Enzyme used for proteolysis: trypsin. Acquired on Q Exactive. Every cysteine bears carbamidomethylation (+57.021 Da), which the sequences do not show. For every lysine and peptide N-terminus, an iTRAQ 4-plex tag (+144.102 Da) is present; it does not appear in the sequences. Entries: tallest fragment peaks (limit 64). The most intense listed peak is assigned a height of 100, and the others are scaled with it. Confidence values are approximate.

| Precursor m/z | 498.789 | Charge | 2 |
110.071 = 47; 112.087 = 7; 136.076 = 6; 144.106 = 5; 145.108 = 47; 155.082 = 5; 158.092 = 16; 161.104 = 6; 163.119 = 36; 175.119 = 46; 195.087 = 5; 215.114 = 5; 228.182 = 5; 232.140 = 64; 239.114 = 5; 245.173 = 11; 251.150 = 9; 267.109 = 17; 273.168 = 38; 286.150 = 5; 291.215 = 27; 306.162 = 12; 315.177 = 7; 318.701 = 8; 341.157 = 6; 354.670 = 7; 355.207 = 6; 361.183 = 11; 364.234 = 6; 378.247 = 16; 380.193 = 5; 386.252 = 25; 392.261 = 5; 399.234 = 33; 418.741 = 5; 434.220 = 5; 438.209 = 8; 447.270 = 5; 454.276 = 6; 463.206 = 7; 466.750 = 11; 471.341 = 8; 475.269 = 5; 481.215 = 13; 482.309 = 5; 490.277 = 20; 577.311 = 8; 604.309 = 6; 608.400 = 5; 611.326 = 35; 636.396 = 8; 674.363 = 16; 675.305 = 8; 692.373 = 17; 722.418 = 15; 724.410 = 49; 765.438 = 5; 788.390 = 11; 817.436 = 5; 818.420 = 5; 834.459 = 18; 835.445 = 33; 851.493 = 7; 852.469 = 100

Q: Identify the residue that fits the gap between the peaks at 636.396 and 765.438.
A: For a gap of 129.042, the match is glutamate (E), with residue mass 129.043.

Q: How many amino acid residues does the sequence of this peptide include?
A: Peptide length = 7 residues.

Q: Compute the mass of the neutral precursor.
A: Multiplying (m/z − 1.00728) by 2 gives a neutral mass of 995.563 Da.

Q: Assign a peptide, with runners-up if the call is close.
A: QLLHEGR
How sure: 95%

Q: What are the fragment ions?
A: Imm-H 110.071, Imm-R-NH3 112.087, whole tag 145.108, y1-NH3 158.092, y1 175.119, y2-NH3 215.114, y2 232.140, int HE-CO 239.114, a1 245.173, int LH 251.150, int HE 267.109, b1 273.168, b4++ 318.701, y3 361.183, int LLH 364.234, int LHE 380.193, b2 386.252, a3 471.341, y4-NH3 481.215, b3-NH3 482.309, precursor-NH3++ 490.277, a4 608.400, y5 611.326, b4 636.396, y6 724.410, b5 765.438

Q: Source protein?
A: Epididymis-specific alpha-mannosidase (Man2b2, O54782), residues 98 to 104.

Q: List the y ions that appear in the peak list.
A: y1, y2, y3, y5 and y6.

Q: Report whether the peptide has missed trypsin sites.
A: Missed sites: 0.

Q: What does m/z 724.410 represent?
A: m/z 724.410, ion y6, the last 6 residues (LLHEGR), charge 1+.